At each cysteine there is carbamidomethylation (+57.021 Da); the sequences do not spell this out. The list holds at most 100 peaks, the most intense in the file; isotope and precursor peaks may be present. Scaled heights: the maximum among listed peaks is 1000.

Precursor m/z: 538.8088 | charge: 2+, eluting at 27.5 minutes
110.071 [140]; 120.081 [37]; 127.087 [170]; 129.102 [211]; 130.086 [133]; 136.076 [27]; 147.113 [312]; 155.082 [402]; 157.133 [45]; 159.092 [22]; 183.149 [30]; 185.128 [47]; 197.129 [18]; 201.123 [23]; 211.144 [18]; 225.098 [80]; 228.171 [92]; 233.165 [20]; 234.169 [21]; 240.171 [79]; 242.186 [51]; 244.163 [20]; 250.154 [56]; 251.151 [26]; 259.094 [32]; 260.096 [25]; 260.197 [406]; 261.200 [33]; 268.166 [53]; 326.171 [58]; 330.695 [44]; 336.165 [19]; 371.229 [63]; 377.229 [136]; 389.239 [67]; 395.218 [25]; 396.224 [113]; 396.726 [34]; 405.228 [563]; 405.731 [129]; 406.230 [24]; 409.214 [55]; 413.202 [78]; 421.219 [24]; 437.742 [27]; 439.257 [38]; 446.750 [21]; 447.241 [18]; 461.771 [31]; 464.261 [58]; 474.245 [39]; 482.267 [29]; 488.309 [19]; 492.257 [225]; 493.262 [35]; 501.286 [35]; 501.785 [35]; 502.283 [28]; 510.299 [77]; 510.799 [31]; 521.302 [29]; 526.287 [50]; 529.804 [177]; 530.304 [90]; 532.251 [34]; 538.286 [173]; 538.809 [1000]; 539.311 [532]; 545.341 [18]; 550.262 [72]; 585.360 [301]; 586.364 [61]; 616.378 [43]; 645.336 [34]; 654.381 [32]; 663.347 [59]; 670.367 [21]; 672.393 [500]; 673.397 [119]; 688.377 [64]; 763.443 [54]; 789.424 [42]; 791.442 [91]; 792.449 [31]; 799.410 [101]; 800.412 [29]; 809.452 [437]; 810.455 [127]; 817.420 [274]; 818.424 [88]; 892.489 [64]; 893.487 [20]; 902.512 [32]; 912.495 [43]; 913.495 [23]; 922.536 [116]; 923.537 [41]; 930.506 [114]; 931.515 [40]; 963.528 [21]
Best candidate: GPIHSPVELK
Est. probability: 0.99
Modifications: none
Theoretical neutral mass: 1075.6026 Da
Precursor error: +0.4 ppm
Observed mass: 1075.603 Da
Order not fixed by the main ion series: none
Explained peaks:
| m/z | ion |
|---|---|
| 147.113 | y1 +K |
| 260.197 | y2 +L |
| 389.239 | y3 +E |
| 488.309 | y4 +V |
| 585.360 | y5 +P |
| 672.393 | y6 +S |
| 809.452 | y7 +H |
| 922.536 | y8 +I |
| 461.771 | y8^2+ |
| 510.299 | y9^2+ +P |
| 155.082 | b2 +GP |
| 268.166 | b3 +I |
| 405.228 | b4 +H |
| 492.257 | b5 +S |
| 688.377 | b7 +PV |
| 817.420 | b8 +E |
| 409.214 | b8^2+ |
| 930.506 | b9 +L |
| 129.102 | y1-H2O |
| 130.086 | y1-NH3 |
| 242.186 | y2-H2O |
| 371.229 | y3-H2O |
| 654.381 | y6-H2O |
| 791.442 | y7-H2O |
| 396.224 | y7-H2O^2+ |
| 250.154 | b3-H2O |
| 474.245 | b5-H2O |
| 670.367 | b7-H2O |
| 799.410 | b8-H2O |
| 912.495 | b9-H2O |
| 127.087 | a2 |
| 240.171 | a3 |
| 377.229 | a4 |
| 464.261 | a5 |
| 789.424 | a8 |
| 902.512 | a9 |
| 529.804 | prec-H2O^2+ |
| 538.809 | prec^2+ |
| 183.149 | int PI-CO |
| 197.129 | int PV |
| 211.144 | int PI |
| 225.098 | int HS |
| 251.151 | int IH |
| 326.171 | int PVE |
| 413.202 | int SPVE |
| 421.219 | int HSPV |
| 439.257 | int PVEL |
| 110.071 | imm(H) |
| 261.200 | y2 isotope |
| 396.726 | y7-H2O^2+ isotope |
| 406.230 | b4 isotope |
| 493.262 | b5 isotope |
| 510.799 | y9^2+ isotope |
| 530.304 | prec-H2O^2+ isotope |
| 539.311 | prec^2+ isotope |
| 586.364 | y5 isotope |
| 673.397 | y6 isotope |
| 792.449 | y7-H2O isotope |
| 800.412 | b8-H2O isotope |
| 810.455 | y7 isotope |
| 818.424 | b8 isotope |
| 913.495 | b9-H2O isotope |
| 923.537 | y8 isotope |
| 931.515 | b9 isotope |

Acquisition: Recorded for this sample: run type: standard. The technique used to fragment the peptides was HCD. Origin: chemical peptide synthesis.